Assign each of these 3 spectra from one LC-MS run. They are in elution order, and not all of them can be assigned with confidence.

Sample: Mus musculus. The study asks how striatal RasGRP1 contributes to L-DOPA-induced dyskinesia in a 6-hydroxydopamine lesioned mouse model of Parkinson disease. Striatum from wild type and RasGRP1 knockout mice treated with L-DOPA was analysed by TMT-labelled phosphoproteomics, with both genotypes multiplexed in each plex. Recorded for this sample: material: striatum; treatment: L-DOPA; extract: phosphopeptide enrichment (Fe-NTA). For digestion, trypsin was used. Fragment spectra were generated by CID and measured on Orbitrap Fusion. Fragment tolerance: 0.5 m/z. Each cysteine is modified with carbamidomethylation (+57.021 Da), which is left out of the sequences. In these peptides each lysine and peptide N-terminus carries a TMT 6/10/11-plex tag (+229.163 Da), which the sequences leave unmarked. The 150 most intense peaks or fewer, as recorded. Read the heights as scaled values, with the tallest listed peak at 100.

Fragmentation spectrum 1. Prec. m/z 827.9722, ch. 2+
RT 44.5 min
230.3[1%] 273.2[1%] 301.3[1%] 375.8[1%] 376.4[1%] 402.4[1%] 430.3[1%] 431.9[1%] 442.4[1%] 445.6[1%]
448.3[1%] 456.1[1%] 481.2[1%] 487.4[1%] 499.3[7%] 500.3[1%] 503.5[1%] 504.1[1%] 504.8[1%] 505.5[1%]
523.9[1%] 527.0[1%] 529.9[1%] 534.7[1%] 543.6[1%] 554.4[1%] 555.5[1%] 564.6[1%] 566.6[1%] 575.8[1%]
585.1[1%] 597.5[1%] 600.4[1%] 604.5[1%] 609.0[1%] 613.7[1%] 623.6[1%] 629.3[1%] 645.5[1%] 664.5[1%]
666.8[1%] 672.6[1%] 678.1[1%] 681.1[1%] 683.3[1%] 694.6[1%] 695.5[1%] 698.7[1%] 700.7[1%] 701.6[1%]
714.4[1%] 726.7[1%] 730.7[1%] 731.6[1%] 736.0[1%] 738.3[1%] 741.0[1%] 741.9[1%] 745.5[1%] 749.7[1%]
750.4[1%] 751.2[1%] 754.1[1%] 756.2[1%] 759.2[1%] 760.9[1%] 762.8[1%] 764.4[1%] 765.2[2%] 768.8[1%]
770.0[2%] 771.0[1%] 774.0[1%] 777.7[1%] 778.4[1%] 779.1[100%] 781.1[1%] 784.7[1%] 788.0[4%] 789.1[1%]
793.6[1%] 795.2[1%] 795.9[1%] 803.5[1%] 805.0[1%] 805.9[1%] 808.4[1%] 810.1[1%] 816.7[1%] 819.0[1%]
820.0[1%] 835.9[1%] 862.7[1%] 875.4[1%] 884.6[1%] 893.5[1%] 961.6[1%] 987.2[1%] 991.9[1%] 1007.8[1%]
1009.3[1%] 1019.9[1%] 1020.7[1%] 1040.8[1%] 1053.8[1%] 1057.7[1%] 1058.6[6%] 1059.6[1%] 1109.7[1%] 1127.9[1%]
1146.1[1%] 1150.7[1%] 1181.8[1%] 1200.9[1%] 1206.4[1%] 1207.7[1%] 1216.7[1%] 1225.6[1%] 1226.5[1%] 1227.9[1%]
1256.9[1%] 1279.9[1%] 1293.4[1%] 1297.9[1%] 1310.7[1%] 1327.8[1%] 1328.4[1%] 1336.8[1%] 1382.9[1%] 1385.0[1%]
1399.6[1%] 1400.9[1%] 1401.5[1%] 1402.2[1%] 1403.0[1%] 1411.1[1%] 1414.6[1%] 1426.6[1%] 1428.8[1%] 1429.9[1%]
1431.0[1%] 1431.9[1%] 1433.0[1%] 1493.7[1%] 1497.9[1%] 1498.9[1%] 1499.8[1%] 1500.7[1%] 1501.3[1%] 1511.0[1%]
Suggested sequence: AES(+79.97)PVKEK [probable]
PTMs: phosphorylation on S3 | Error: -0.8 ppm | Species: Mus musculus | Order not shown by the fragments: A1-S3, P4-K8
Assignments: 499.3 = b3-H3PO4, 500.3 = b3-H3PO4 isotope, 779.1 = p-H3PO4++, 1058.6 = y5, 1059.6 = y5 isotope

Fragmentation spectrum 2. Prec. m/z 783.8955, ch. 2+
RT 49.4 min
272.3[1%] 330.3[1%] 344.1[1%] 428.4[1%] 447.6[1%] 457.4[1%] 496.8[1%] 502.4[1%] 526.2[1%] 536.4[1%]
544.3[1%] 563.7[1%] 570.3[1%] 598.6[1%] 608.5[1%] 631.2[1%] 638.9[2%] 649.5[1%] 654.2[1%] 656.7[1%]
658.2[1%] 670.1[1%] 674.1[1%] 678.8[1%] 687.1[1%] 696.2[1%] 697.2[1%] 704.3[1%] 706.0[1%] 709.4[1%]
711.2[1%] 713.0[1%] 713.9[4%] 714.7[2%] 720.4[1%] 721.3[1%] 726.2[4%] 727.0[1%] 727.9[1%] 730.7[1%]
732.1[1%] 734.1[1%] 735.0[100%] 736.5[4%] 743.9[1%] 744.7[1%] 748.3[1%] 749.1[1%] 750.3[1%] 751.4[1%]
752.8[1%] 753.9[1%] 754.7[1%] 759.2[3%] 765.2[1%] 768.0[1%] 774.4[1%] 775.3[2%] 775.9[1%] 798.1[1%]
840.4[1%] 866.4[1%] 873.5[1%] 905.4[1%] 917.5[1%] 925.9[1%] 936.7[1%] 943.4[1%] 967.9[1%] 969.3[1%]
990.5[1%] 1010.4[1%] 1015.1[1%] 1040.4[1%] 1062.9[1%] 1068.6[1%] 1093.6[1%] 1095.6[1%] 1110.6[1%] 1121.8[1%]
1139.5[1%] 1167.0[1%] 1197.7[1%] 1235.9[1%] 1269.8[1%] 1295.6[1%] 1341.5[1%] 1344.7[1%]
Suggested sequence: NLS(+79.97)SEEVARPR [outside chance]; or NLSS(+79.97)EEVARPR [outside chance]
Assignments (first sequence): 735.0 = p-H3PO4++

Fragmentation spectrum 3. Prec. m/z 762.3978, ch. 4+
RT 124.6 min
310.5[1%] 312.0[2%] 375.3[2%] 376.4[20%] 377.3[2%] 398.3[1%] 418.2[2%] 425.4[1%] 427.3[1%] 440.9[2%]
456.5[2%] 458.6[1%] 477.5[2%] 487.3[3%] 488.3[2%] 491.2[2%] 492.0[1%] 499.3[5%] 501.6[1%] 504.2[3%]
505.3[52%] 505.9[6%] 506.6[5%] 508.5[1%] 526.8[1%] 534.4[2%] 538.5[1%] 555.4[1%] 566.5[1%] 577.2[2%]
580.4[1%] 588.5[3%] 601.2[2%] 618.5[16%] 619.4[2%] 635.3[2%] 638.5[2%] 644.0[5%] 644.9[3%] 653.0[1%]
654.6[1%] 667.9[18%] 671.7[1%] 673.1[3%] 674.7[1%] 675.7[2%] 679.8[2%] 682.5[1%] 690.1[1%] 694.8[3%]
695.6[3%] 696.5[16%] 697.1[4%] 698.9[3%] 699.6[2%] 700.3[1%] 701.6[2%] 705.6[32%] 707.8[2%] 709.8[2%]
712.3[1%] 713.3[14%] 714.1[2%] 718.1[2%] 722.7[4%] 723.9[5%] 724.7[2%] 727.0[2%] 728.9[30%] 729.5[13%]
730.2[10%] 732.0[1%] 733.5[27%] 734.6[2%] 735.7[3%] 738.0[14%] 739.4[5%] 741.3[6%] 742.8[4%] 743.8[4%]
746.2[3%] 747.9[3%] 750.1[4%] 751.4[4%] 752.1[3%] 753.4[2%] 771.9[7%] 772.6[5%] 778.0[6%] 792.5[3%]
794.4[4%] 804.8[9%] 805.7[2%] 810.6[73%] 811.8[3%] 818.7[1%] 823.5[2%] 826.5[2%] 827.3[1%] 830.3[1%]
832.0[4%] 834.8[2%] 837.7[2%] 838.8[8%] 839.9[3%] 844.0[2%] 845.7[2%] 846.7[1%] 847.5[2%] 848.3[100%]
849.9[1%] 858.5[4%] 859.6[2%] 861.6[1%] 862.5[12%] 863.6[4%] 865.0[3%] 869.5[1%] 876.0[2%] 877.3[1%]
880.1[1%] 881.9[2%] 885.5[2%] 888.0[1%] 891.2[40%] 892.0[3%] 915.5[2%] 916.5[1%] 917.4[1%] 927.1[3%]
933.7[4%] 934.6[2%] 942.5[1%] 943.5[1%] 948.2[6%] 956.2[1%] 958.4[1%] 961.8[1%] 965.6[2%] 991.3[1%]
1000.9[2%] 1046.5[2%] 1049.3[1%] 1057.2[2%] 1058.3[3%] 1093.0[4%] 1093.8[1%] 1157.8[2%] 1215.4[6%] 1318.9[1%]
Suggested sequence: HSSLGDHKS(+79.97)LEAEALAEDIEK [favoured]; or HS(+79.97)SLGDHKSLEAEALAEDIEK [outside chance]; or HSS(+79.97)LGDHKSLEAEALAEDIEK [outside chance]
Species: Mus musculus
Assignments (first sequence): 376.4 = y1, 377.3 = y1 isotope, 505.3 = y2, 618.5 = y3, 619.4 = y3 isotope, 667.9 = b14+++, 696.5 = b16-H3PO4+++, 705.6 = b15+++, 733.5 = y4, 734.6 = y4 isotope, 738.0 = p-H3PO4++++, 752.1 = b10-H3PO4++, 804.8 = b18-H2O+++ or b18-NH3+++, 810.6 = b18+++, 826.5 = b6, 827.3 = b6 isotope, 848.3 = b19+++, 862.5 = y5, 863.6 = y5 isotope, 891.2 = b20+++, 965.6 = b13++